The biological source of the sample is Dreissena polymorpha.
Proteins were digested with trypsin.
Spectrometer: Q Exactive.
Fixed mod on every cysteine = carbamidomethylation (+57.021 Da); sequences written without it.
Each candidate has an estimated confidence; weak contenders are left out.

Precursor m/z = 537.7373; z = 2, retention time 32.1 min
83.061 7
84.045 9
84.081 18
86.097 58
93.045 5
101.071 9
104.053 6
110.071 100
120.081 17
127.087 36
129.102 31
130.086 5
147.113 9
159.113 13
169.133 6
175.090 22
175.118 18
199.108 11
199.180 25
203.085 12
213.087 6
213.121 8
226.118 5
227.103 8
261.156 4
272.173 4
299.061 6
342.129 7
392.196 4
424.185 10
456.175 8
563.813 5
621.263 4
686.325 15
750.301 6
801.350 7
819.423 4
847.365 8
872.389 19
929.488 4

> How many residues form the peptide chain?
9 residues.

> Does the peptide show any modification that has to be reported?
None to report.

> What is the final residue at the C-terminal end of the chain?
Arginine, R.

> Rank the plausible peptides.
AMADANYYR, 99%

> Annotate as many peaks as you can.
a2	175.090
y7	872.389
y1	175.118
y5	686.325
b2	203.085
y6	801.350
immonium M	104.053

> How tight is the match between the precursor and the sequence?
The m/z should be 537.7373 in theory, so the error is 0.0 ppm.